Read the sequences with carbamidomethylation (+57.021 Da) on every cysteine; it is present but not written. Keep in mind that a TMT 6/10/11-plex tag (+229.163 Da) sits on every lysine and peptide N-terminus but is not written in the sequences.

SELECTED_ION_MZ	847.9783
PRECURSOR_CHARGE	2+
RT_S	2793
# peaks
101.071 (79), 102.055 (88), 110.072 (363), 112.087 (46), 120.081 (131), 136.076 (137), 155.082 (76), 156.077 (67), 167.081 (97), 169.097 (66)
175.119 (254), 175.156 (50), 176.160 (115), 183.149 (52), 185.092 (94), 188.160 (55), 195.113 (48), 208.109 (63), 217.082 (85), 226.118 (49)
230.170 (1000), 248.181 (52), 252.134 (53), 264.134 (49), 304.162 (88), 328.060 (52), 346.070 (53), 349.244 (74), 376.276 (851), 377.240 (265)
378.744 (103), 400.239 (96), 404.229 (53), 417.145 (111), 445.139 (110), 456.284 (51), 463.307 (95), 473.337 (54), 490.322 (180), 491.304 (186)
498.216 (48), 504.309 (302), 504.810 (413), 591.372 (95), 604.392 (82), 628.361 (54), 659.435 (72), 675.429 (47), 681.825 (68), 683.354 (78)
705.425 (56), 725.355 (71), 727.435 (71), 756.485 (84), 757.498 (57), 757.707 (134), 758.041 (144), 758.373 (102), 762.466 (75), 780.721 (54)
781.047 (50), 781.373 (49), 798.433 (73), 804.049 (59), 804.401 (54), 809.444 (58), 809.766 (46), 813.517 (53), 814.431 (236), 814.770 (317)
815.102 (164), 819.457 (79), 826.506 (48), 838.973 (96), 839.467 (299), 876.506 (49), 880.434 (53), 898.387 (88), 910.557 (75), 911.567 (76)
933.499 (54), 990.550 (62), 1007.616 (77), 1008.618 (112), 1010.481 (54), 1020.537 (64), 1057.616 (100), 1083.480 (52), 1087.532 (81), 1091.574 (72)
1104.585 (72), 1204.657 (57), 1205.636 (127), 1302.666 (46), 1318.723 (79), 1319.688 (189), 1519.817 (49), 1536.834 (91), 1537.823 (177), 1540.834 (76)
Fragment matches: y1 (376.276), y2 (491.304), y3 (604.392), y4 (675.429), y5 (762.466), y6 (876.506), y7 (990.550), y8 (1104.585), y9 (1205.636), y10 (1318.723), b1 (377.240), b2 (490.322), b3 (591.372), b4 (705.425), b5 (819.457), b6 (933.499), b7 (1020.537), b8 (1091.574), b9 (1204.657), b10 (1319.688), b10-NH3 (1302.666), a1 (349.244), prec-H2O++ (838.973), prec-NH3++ (839.467), immonium F (120.081), whole tag (230.170)
Leading candidate: FLTNNNSAIDK
ID confidence: 99%
PTMs: only the fixed ones; Formula: C69[13C]8H125N17[15N]2O23; Calculated mass: 1693.9405 Da; Explained intensity: 38%; Cleavages seen: 10 of 10; Protein: Cytochrome P450 1A2 (Cyp1a2, P00186); Position in protein: 430-440; Organism: Mus musculus; Order not shown by the fragments: none

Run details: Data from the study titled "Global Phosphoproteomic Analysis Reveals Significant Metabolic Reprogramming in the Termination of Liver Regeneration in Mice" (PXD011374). Derived from Mus musculus. Proteins were digested with trypsin. MS/MS on Q Exactive Plus, fragmentation by HCD.